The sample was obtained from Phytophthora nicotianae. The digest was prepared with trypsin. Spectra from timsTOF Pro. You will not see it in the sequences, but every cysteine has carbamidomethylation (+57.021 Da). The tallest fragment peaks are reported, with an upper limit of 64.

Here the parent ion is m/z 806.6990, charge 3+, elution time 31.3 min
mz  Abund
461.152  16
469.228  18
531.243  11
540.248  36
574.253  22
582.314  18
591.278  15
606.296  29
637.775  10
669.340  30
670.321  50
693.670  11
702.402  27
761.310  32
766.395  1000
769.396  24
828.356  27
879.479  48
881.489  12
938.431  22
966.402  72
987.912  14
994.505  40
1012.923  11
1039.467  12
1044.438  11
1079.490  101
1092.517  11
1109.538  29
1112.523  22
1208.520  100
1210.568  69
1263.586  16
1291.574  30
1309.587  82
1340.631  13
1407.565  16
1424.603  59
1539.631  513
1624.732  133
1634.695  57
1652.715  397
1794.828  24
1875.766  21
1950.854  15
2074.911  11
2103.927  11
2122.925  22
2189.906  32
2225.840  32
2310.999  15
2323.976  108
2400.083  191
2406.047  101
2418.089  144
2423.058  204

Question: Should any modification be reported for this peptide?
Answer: Yes, it has oxidation on M18.

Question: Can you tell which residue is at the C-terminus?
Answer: R = arginine.

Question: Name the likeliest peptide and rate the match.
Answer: YTAHSNEYLETDDLPSIM[Oxidation]FR (near certain, 99%)

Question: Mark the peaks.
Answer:
mz,ion
461.15,int ETDD
469.23,y3
531.24,b9-H2O(2+)
540.25,b9(2+)
582.31,y4
669.34,y5
670.32,y11(2+)
702.40,y6-CH4SO
761.31,b13-H2O(2+)
766.40,y6
879.48,y7
966.40,b8
994.51,y8
1079.49,b9
1092.52,y9-NH3
1109.54,y9
1208.52,b10
1210.57,y10
1291.57,b11-H2O
1309.59,b11
1407.57,b12-NH3
1424.60,b12
1539.63,b13
1634.70,b14-H2O
1652.72,b14
2418.09,prec